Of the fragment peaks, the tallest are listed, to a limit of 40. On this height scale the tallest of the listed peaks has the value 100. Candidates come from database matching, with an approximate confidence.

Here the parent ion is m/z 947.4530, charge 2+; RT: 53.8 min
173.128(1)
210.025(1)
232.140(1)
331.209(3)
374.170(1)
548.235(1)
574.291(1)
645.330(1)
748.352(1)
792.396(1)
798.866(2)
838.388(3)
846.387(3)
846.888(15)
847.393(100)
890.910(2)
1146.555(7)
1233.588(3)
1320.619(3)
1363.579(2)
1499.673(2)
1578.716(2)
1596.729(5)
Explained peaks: y2 232.140 | y3 331.209 | y6 645.330 | y7 792.396 | y10 1146.555 | y11 1233.588 | y14 1596.729 | y14^2 798.866 | y15^2 847.393 | y16^2 890.910 | b5 574.291 | b7 748.352 | b12 1320.619 | y14-18 1578.716 | y15-18^2 838.388 | a2 173.128 | internal PP[Oxidation]Y 374.170 | internal PP[Oxidation]YSS 548.235
Proposed peptides: {"LSPP[Oxidation]YSSPQEFAQDVGR": 0.50, "none of these": 0.50}
Observed mass: 1892.891 Da

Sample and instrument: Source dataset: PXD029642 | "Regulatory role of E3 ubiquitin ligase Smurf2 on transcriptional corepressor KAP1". Sample species: Homo sapiens. Sample details: strain: HEK293T; material: cells; genotype: FLAG-KAP1 overexpression. Protein digestion was performed with trypsin. Mass spectrometer Q Exactive, fragmentation HCD.